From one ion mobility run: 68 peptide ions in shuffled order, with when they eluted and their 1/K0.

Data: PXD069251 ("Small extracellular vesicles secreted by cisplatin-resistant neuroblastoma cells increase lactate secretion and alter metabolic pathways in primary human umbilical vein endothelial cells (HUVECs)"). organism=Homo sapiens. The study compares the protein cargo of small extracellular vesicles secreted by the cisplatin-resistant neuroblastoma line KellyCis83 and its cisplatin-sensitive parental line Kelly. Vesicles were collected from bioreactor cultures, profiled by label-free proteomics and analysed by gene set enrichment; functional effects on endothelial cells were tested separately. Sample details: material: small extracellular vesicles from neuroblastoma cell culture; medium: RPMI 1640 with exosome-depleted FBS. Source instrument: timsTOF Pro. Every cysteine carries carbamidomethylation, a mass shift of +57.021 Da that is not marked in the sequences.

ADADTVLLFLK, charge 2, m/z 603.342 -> 1/K0 0.930, RT 48.0 min
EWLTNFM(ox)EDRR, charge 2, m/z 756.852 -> 1/K0 1.010, RT 27.9 min
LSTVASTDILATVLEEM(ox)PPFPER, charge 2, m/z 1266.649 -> 1/K0 1.347, RT 57.1 min
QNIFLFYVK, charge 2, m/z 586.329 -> 1/K0 0.893, RT 45.8 min
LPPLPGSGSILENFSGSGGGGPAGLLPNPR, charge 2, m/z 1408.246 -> 1/K0 1.363, RT 53.1 min
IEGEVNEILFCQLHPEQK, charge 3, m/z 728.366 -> 1/K0 0.948, RT 38.5 min
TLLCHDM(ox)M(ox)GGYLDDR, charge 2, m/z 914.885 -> 1/K0 1.109, RT 22.1 min
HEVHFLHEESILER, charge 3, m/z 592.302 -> 1/K0 0.877, RT 22.6 min
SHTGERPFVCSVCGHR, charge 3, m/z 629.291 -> 1/K0 0.855, RT 11.0 min
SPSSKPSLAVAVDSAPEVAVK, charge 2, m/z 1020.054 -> 1/K0 1.187, RT 30.0 min
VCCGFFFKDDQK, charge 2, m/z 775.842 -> 1/K0 1.035, RT 26.0 min
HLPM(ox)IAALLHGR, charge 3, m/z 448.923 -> 1/K0 0.772, RT 29.4 min
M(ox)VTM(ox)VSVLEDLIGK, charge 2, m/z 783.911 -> 1/K0 1.032, RT 47.9 min
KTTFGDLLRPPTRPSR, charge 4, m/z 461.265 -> 1/K0 0.798, RT 23.2 min
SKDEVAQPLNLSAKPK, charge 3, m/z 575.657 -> 1/K0 0.870, RT 16.8 min
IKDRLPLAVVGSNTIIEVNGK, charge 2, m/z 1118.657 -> 1/K0 1.223, RT 35.8 min
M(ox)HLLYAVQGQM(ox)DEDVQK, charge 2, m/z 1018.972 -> 1/K0 1.145, RT 21.5 min
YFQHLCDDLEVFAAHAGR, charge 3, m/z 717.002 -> 1/K0 0.965, RT 39.1 min
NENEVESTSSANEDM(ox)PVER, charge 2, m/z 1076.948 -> 1/K0 1.120, RT 14.8 min
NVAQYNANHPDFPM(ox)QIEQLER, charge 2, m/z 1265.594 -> 1/K0 1.271, RT 33.5 min
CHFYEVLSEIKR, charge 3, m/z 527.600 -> 1/K0 0.803, RT 29.0 min
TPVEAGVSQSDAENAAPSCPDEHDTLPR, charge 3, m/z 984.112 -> 1/K0 0.991, RT 23.3 min
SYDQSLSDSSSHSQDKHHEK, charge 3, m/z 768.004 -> 1/K0 0.920, RT 8.1 min
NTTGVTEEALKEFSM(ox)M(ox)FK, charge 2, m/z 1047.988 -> 1/K0 1.278, RT 42.7 min
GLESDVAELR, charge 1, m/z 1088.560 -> 1/K0 1.196, RT 27.8 min
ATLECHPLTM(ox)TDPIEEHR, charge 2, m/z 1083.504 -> 1/K0 1.183, RT 21.2 min
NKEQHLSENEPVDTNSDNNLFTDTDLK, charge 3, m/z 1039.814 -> 1/K0 1.011, RT 28.8 min
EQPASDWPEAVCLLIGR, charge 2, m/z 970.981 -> 1/K0 1.111, RT 53.8 min
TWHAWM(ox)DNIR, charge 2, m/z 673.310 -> 1/K0 0.939, RT 22.4 min
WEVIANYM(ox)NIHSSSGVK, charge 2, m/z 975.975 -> 1/K0 1.194, RT 28.4 min
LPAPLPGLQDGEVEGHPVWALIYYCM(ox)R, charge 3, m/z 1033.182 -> 1/K0 1.040, RT 52.7 min
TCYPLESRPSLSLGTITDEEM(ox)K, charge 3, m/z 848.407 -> 1/K0 0.965, RT 36.4 min
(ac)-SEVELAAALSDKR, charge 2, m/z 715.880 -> 1/K0 1.027, RT 30.8 min
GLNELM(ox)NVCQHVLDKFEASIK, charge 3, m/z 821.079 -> 1/K0 1.002, RT 47.3 min
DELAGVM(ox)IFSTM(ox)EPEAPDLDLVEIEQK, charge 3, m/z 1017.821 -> 1/K0 1.032, RT 54.3 min
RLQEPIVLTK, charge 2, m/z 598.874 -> 1/K0 0.918, RT 21.9 min
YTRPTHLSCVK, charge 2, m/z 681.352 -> 1/K0 0.956, RT 10.1 min
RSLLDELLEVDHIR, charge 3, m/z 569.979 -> 1/K0 0.855, RT 47.9 min
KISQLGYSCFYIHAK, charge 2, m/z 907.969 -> 1/K0 1.148, RT 26.9 min
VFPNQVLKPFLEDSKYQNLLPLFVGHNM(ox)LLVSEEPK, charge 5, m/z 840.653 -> 1/K0 1.034, RT 55.4 min
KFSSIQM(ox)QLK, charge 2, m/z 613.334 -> 1/K0 0.926, RT 15.5 min
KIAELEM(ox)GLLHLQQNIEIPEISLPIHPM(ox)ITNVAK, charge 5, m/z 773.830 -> 1/K0 1.053, RT 52.5 min
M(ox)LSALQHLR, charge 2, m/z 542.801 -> 1/K0 0.886, RT 18.1 min
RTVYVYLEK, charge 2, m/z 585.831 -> 1/K0 0.908, RT 19.3 min
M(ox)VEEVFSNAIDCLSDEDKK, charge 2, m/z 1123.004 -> 1/K0 1.239, RT 38.6 min
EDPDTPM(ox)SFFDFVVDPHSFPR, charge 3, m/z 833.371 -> 1/K0 1.002, RT 53.7 min
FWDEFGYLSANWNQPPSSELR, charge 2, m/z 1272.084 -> 1/K0 1.276, RT 52.4 min
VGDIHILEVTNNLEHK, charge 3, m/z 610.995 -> 1/K0 0.867, RT 31.1 min
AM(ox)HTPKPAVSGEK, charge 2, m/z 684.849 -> 1/K0 0.946, RT 8.0 min
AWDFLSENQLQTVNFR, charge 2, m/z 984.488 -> 1/K0 1.139, RT 48.4 min
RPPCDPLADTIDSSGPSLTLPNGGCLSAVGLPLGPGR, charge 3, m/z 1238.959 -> 1/K0 1.096, RT 51.8 min
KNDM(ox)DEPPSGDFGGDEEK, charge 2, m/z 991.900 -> 1/K0 1.089, RT 14.8 min
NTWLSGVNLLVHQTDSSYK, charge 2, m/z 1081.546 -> 1/K0 1.274, RT 43.4 min
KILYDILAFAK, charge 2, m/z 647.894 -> 1/K0 0.961, RT 42.9 min
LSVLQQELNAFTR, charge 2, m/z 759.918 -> 1/K0 1.032, RT 46.5 min
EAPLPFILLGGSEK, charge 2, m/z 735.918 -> 1/K0 0.991, RT 51.8 min
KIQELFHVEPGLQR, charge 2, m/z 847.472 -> 1/K0 1.090, RT 27.6 min
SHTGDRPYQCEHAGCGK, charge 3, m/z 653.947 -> 1/K0 0.889, RT 8.0 min
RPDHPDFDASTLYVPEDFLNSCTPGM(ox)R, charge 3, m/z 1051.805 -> 1/K0 1.013, RT 42.7 min
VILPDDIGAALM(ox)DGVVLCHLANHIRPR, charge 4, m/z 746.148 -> 1/K0 0.960, RT 50.3 min
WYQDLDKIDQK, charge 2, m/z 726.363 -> 1/K0 1.005, RT 24.8 min
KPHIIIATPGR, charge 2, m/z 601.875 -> 1/K0 0.902, RT 14.2 min
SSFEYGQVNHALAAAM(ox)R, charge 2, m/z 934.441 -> 1/K0 1.132, RT 27.0 min
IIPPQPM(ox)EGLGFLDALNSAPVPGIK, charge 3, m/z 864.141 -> 1/K0 1.070, RT 55.4 min
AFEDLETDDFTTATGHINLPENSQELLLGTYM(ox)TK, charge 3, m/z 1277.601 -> 1/K0 1.133, RT 50.0 min
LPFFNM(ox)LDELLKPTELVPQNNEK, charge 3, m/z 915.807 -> 1/K0 0.985, RT 56.8 min
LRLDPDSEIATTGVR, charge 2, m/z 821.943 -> 1/K0 1.096, RT 28.2 min
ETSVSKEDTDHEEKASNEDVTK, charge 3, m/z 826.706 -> 1/K0 0.958, RT 9.6 min